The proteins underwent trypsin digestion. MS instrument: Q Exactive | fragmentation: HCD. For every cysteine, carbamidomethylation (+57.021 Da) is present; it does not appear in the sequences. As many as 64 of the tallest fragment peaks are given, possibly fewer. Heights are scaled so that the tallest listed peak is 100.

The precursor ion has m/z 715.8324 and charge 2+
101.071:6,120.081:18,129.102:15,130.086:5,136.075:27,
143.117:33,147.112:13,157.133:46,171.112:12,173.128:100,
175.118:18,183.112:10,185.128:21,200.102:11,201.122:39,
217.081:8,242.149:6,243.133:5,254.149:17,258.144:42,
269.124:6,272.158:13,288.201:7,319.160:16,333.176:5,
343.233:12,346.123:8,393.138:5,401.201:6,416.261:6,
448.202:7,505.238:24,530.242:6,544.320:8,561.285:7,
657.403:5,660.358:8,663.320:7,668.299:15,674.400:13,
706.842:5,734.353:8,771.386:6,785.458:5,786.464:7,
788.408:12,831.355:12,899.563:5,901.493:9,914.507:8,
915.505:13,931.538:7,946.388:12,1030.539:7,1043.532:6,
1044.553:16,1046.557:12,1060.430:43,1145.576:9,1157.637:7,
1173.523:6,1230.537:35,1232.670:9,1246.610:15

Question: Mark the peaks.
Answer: 129.102 [y1-H2O]; 130.086 [y1-NH3]; 136.075 [imm. Y]; 143.117 [int(LG-CO)]; 147.112 [y1]; 171.112 [int(LG)]; 173.128 [a2]; 183.112 [b2-H2O]; 201.122 [b2]; 258.144 [b3]; 319.160 [y3]; 393.138 [int(NDY)]; 505.238 [y4]; 668.299 [y5]; 946.388 [y7]; 1060.430 [y8]; 1173.523 [y9]; 1230.537 [y10]

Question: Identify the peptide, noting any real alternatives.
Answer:
  SLGINDYYWGDK	0.99

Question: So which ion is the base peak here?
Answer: m/z 173.128 = a2; the first 2 residues (SL), charge 1+, minus CO.

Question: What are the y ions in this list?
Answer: y1, y3, y4, y5, y7, y8, y9 and y10.

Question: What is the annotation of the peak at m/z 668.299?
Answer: The ion y5 accounts for m/z 668.299: the last 5 residues (YWGDK), charge 1+.